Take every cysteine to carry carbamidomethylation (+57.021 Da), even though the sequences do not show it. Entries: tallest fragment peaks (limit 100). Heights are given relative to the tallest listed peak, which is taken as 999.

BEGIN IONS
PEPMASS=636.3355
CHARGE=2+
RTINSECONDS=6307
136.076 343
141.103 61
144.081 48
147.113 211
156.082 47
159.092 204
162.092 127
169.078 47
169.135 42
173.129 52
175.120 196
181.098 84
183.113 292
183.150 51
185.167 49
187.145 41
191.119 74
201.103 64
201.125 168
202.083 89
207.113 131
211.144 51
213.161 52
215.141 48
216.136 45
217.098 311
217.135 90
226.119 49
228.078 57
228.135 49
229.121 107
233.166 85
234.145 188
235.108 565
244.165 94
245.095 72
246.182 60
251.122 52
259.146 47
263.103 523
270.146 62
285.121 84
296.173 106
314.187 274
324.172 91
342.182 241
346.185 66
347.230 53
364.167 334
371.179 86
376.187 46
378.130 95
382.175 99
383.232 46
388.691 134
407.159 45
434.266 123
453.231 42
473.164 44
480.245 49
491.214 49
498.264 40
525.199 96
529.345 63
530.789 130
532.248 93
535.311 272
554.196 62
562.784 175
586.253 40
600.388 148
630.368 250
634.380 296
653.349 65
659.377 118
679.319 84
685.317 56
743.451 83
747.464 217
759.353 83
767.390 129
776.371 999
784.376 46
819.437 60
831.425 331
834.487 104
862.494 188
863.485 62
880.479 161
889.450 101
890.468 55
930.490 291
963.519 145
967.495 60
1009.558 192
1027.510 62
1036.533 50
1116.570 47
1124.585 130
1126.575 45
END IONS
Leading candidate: FDFDIVTSISK (90%)
Modifications: none | Calculated mass: 1270.6445 Da | Intensity explained: 27% | Backbone bonds with an ion: 10 of 10 | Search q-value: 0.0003 | Protein: BTB domain-containing protein (A0A8R1WIH5) | Residues: 191-201 | Species: Bombyx mori | Measured neutral mass: 1270.656 Da | Order taken from the database: none
Annotation: 147.113 y1, 216.136 y2-H2O, 234.145 y2, 235.108 a2, 245.095 b2-H2O, 263.103 b2, 347.230 y3, 376.187 int FDI, 378.130 int DFD, 382.175 a3, 434.266 y4, 491.214 int DFDI, 525.199 b4, 535.311 y5, 634.380 y6, 747.464 y7, 862.494 y8, 1009.558 y9, 1124.585 y10
Looks chimeric with: FSFLPFGEGNR (2+, m/z 635.81): 175.120 y1, 346.185 y3, 532.248 y5, 679.319 y6, 776.371 y7, 889.450 y8

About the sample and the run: Organism(s): Bombyx mori. Digestion: trypsin. The measurements used Orbitrap Exploris 480 as the mass spectrometer and HCD for fragmentation.